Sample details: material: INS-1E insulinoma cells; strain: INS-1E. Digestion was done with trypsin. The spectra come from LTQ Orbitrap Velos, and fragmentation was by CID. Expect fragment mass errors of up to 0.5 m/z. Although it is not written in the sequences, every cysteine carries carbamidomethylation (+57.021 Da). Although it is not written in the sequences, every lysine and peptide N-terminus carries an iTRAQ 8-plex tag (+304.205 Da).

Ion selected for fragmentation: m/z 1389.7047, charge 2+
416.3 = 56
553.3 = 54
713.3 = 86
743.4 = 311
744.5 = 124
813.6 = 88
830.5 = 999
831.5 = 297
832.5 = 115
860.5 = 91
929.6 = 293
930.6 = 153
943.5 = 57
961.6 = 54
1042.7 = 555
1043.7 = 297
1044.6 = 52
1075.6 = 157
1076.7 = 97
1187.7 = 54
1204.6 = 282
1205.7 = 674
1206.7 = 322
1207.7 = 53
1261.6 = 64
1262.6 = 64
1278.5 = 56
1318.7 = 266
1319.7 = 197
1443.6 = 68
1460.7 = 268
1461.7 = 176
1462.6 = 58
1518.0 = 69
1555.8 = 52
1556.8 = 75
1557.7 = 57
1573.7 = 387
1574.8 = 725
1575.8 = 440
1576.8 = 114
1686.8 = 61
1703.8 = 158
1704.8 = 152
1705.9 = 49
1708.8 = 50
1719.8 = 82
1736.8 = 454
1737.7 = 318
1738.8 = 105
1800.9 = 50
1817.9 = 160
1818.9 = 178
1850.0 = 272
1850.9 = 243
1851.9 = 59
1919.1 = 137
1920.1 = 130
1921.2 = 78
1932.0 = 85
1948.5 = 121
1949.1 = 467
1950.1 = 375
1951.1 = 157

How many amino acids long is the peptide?
21 residues in total.

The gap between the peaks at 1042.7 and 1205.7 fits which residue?
The observed gap, 163.0, agrees with the residue mass of tyrosine (Y), 163.1.

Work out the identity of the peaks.
416.3 y3 | 743.4 y6 | 830.5 y7 | 929.6 y8 | 1042.7 y9 | 1205.7 y10 | 1318.7 y11 | 1518.0 y13 | 1574.8 y14 | 1703.8 y15 | 1817.9 y16 | 1919.1 y17 | 553.3 b2 | 713.3 b3 | 860.5 b4 | 961.6 b5 | 1075.6 b6 | 1204.6 b7 | 1261.6 b8 | 1460.7 b10 | 1573.7 b11 | 1736.8 b12 | 1850.0 b13 | 1949.1 b14 | 813.6 y7-17 | 1686.8 y15-17 | 1800.9 y16-17 | 943.5 b5-18 | 1443.6 b10-17 | 1555.8 b11-18 | 1719.8 b12-17 | 1932.0 b14-17 | 1708.8 a12 | 744.5 y6 isotope | 831.5 y7 isotope | 930.6 y8 isotope | 1043.7 y9 isotope | 1076.7 b6 isotope | 1206.7 y10 isotope | 1262.6 b8 isotope | 1319.7 y11 isotope | 1461.7 b10 isotope | 1575.8 y14 isotope | 1704.8 y15 isotope | 1737.7 b12 isotope | 1818.9 y16 isotope | 1850.9 b13 isotope | 1920.1 y17 isotope | 1950.1 b14 isotope

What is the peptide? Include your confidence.
TFCFTNEGQALYLVSPTEIQR - almost certain, 99%

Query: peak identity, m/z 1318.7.
The ion observed at m/z 1318.7 is y11. It represents the last 11 residues (LYLVSPTEIQR), charge 1+.

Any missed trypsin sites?
No, none.